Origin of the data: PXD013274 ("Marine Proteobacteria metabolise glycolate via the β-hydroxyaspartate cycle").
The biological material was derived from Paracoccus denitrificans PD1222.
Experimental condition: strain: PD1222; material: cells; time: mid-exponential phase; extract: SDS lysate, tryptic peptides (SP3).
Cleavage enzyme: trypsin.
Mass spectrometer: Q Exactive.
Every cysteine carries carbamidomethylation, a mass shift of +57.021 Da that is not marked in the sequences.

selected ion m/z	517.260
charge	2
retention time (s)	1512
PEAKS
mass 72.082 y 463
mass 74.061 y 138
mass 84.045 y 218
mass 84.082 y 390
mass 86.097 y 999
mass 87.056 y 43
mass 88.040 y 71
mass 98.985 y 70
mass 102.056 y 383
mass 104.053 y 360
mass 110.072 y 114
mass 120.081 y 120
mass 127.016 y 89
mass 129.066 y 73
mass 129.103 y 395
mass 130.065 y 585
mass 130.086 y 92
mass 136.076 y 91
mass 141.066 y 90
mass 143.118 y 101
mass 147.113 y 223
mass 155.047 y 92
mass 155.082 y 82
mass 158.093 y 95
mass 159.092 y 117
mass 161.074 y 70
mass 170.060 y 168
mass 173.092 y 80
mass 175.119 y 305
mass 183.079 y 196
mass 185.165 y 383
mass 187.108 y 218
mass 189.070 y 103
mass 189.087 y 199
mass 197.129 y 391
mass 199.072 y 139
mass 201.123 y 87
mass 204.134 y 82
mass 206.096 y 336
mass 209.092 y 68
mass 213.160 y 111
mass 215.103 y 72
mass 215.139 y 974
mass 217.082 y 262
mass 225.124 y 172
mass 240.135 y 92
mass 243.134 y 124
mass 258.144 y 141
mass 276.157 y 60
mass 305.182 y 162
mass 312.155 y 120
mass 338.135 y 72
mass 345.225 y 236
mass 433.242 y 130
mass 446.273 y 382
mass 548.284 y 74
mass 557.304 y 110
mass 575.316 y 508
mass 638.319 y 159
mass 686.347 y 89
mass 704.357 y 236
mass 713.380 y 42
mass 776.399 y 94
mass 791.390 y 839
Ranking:
#1 ELSEETGLR (99%)
Chemical formula: C42H72N12O18
Calculated mass: 1032.5088 Da
Intensity explained: 49%
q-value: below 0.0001
Source protein: NUDIX hydrolase (Pden_1163, A1B176)
Order taken from the database: E1-L2, G7-L8
Peak identities:
- 74.06: imm(T)
- 84.05: imm(E-H2O)
- 86.10: imm(L/I)
- 102.06: a1
- 158.09: y1-NH3
- 175.12: y1
- 189.09: internal SE-CO
- 199.07: internal SE-H2O
- 201.12: internal LS
- 215.14: a2
- 217.08: internal SE
- 225.12: b2-H2O
- 243.13: b2
- 312.16: b3-H2O
- 345.23: y3
- 446.27: y4
- 557.30: y5-H2O
- 575.32: y5
- 686.35: y6-H2O
- 704.36: y6
- 791.39: y7